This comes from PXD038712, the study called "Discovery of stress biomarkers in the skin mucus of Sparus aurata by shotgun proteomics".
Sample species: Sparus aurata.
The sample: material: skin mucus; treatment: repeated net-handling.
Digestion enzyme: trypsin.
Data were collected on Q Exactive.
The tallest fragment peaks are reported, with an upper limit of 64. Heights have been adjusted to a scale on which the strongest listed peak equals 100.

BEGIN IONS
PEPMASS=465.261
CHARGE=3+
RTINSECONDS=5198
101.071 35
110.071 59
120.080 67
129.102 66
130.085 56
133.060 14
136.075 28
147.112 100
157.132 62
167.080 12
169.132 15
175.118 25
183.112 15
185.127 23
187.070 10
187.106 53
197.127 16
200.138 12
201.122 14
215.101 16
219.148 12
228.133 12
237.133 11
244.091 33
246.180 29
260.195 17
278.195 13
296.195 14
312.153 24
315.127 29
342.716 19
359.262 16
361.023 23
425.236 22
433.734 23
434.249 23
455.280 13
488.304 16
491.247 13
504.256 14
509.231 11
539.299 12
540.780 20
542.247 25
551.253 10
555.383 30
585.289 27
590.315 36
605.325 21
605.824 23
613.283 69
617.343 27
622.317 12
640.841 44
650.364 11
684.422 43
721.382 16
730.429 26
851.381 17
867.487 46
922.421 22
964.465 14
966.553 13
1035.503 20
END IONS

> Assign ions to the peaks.
101.071: Imm-Q | 110.071: Imm-H | 129.102: y1-H2O | 130.085: y1-NH3 | 147.112: y1 | 157.132: a2 | 185.127: b2 | 246.180: y2 | 315.127: int ADQ | 359.262: y3 | 434.249: y7^2 | 488.304: y4 | 509.231: int HLEE | 539.299: y9-NH3^2 | 605.325: y10^2 | 605.824: y10^2 13C | 617.343: y5 | 640.841: y11^2 | 730.429: y6 | 867.487: y7 | 966.553: y8 | 1035.503: b9

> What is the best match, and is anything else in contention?
LADQVHLEELVK
Conf.: 99%

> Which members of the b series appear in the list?
b2 and b9.

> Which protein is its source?
Xaa-Pro dipeptidase (PEPD, A0A671XC45), residues 332 to 343.

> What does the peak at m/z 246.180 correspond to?
The signal at m/z 246.180 is annotated y2: the last 2 residues (VK), charge 1+.

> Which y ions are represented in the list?
y1, y2, y3, y4, y5, y6, y7, y8, y10 and y11.